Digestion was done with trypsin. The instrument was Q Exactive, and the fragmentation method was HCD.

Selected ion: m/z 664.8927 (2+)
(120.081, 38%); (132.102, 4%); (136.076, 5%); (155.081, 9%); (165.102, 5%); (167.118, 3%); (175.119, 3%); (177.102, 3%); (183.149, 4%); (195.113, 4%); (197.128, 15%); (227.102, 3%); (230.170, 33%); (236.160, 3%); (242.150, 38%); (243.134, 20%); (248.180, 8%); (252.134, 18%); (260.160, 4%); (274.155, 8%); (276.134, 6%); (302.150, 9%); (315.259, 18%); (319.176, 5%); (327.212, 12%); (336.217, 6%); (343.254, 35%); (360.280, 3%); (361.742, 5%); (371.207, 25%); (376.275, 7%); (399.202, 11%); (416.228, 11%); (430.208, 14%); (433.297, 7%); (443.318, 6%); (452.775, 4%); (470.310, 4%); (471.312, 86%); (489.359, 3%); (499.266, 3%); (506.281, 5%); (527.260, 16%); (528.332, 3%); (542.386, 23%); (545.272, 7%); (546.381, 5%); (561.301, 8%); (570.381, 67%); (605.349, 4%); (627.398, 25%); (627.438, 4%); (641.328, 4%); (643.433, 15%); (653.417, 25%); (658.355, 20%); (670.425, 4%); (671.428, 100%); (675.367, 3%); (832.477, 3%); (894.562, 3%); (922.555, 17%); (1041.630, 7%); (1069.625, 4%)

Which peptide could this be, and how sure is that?
1. [TMT6plex]-IQVTPPGFQL, 99%

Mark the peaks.
132.102: y1; 260.160: y2; 561.301: y5; 658.355: y6; 343.254: b1; 471.312: b2; 570.381: b3; 671.428: b4; 922.555: b7; 1069.625: b8; 242.150: y2-H2O; 243.134: y2-NH3; 641.328: y6-NH3; 653.417: b4-H2O; 315.259: a1; 443.318: a2; 542.386: a3; 643.433: a4; 894.562: a7; 1041.630: a8; 155.081: PG internal; 167.118: PP-CO internal; 195.113: PP internal; 252.134: PPG internal; 276.134: FQ internal; 302.150: PGF internal; 399.202: PPGF internal; 430.208: PGFQ internal; 527.260: PPGFQ internal; 120.081: imm(F); 230.170: intact tag

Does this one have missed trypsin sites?
It has none.